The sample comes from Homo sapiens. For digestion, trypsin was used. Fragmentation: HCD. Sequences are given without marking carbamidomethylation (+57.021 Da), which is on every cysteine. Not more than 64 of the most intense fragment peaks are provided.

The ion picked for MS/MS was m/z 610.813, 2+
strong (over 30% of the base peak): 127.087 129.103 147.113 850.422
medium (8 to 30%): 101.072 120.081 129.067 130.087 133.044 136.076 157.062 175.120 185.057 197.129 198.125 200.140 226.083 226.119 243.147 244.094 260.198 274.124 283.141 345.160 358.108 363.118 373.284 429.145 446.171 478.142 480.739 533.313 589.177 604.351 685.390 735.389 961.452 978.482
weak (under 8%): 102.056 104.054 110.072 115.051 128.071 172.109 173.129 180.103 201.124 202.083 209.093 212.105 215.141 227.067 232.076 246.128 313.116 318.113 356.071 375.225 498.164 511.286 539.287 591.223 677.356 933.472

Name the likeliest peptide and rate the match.
  [Carbamyl]-AKQDMACLLK - 0.99

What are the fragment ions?
m/z 129.103: y1-18
m/z 147.113: y1
m/z 850.422: y7
m/z 961.452: y8-17
m/z 130.087: y1-17
m/z 260.198: y2
m/z 604.351: y5
m/z 226.119: b2-17
m/z 978.482: y8
m/z 101.072: imm(Q)
m/z 735.389: y6
m/z 533.313: y4
m/z 243.147: b2
m/z 480.739: y8-18(2+)
m/z 478.142: DMAC internal
m/z 446.171: QDMA internal
m/z 373.284: y3
m/z 133.044: imm(C(cam))
m/z 363.118: MAC internal
m/z 345.160: ACL internal
m/z 318.113: DMA internal
m/z 104.054: imm(M)
m/z 115.051: b1

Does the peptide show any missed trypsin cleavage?
The peptide has 1, after K2.

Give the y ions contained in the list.
y1, y2, y3, y4, y5, y6, y7 and y8.